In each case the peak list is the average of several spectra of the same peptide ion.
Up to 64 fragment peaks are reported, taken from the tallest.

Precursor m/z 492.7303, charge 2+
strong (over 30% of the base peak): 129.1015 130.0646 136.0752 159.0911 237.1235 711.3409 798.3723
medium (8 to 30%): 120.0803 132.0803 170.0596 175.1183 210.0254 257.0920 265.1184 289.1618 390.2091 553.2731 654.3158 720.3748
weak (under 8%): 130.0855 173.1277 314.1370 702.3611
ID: WSGTYTGGR
Posterior probability: 0.99
Could also be: nothing close
Modifications: none
Chemical formula: C43H61N13O14
Monoisotopic mass: 983.4461 Da
Share of listed intensity explained: 71%
Bonds covered: 7 of 8
From protein: Protein-glutamine gamma-glutamyltransferase E (TGM3, Q08188)
Residues: 237-245
Protein's organism: Homo sapiens
Order not fixed by the main ion series: none
Fragment assignments: 136.0752 = Y immonium, 159.0911 = W immonium, 175.1183 = y1, 237.1235 = internal TY-CO, 265.1184 = internal TY, 289.1618 = y3, 390.2091 = y4, 553.2731 = y5, 654.3158 = y6, 711.3409 = y7, 798.3723 = y8

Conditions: This sample is of Homo sapiens origin. MS/MS fragmentation: HCD.